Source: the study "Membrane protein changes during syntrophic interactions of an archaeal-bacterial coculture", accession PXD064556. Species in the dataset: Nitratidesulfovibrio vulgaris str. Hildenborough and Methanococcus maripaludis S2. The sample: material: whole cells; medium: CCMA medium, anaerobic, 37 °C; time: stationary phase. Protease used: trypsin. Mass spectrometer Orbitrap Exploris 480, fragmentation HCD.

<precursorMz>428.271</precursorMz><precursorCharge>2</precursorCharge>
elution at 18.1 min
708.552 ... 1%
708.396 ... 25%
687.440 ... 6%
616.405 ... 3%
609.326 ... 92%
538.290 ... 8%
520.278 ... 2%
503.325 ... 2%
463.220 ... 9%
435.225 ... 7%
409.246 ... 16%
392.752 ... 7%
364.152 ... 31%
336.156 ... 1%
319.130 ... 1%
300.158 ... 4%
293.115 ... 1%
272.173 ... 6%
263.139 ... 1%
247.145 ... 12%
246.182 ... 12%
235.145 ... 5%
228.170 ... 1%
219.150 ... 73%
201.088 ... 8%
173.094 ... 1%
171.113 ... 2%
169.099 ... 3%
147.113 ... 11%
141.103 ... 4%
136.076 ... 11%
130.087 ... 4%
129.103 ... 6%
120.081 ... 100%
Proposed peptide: APALAATLK, 90%
PTMs: none; Theoretical neutral mass: 854.5226 Da; Share of listed intensity explained: 10%; Cleavages seen: 5 of 8; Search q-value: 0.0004; Protein match: Peptidase, M16 family (DVU_1430, Q72C54); Residues: 439-447; Organism: Nitratidesulfovibrio vulgaris; Measured neutral mass: 854.527 Da; Order not fixed by the main ion series: A5-L8
Assignments:
129.103: y1-18
130.087: y1-17
141.103: a2
147.113: y1
169.099: b2
392.752: y8^2+
503.325: y5
616.405: y6
687.440: y7